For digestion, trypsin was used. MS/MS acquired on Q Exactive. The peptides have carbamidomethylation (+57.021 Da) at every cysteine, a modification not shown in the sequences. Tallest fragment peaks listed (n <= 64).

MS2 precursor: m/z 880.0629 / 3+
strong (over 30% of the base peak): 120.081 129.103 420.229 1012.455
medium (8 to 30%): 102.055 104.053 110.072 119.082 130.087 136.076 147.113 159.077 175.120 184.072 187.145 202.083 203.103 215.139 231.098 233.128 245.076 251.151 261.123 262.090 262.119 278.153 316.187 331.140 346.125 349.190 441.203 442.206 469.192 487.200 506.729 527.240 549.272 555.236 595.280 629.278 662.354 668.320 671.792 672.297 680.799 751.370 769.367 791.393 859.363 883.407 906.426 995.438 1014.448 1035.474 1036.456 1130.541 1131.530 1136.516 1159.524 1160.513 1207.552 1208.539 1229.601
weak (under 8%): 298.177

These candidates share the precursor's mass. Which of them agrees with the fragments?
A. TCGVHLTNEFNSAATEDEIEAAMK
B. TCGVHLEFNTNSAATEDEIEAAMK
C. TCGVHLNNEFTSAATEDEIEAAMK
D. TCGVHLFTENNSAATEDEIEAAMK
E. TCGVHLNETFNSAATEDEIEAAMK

A

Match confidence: 99%
Peak identities: [(120.08, "imm. F"), (1012.46, "b9"), (129.10, "y1-H2O"), (420.23, "y4"), (1136.52, "y10"), (147.11, "y1"), (110.07, "imm. H"), (906.43, "y8"), (549.27, "y5"), (668.32, "b6"), (349.19, "y3"), (1207.55, "y11"), (202.08, "NS internal"), (278.15, "y2"), (245.08, "ED internal"), (261.12, "y2-NH3"), (1159.52, "b10"), (262.09, "b2"), (262.12, "FN internal"), (555.24, "b5"), (883.41, "b8"), (184.07, "NS-H2O internal"), (130.09, "y1-NH3"), (672.30, "b12-NH3++"), (506.73, "b9++"), (187.15, "LT-CO internal"), (769.37, "b7"), (662.35, "y6"), (1035.47, "y9"), (671.79, "b12-H2O++"), (102.06, "imm. E"), (791.39, "y7"), (1036.46, "b19-H2O++"), (1131.53, "a10"), (215.14, "LT internal"), (595.28, "y11-H2O++"), (346.13, "TED internal"), (251.15, "HL internal"), (104.05, "imm. M"), (203.10, "TE-CO internal"), (995.44, "b9-NH3"), (442.21, "b8++"), (159.08, "SA internal"), (231.10, "TE internal"), (680.80, "b12++"), (527.24, "a5")]